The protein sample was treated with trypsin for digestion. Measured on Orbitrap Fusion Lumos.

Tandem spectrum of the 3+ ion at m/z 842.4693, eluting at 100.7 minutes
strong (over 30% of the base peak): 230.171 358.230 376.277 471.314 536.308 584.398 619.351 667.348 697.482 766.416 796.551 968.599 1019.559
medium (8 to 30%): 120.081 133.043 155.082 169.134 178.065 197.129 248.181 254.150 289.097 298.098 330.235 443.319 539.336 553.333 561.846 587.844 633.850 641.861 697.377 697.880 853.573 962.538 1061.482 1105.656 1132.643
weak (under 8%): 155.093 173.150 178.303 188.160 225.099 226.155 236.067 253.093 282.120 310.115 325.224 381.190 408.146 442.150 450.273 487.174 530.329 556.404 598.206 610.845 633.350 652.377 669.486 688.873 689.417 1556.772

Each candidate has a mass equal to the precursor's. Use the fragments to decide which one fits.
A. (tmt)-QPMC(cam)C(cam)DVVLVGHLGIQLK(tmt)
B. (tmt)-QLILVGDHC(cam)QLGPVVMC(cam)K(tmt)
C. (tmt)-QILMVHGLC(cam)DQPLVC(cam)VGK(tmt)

B
Per candidate, the matched b and y ions number 2 for A, 18 for B and 4 for C.

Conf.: secure
Assigned peaks: 133.04 (C(cam) immonium), 155.08 (int GP), 169.13 (int PV-CO), 197.13 (int PV), 225.10 (int DH-CO), 230.17 (cleaved tag), 253.09 (int DH), 254.15 (int GPV), 289.10 (int C(cam)Q), 298.10 (int HC(cam)), 310.12 (int GDH), 330.24 (a1), 358.23 (b1), 376.28 (y1), 443.32 (a2), 471.31 (b2), 536.31 (y2), 553.33 (b8 2+), 556.40 (a3), 584.40 (b3), 633.35 (b9 2+), 633.85 (b9 2+ isotope), 667.35 (y3), 669.49 (a4), 697.38 (b10 2+), 697.48 (b4), 697.88 (b10 2+ isotope), 766.42 (y4), 796.55 (b5), 853.57 (b6), 962.54 (y6), 968.60 (b7), 1019.56 (y7), 1105.66 (b8), 1132.64 (y8)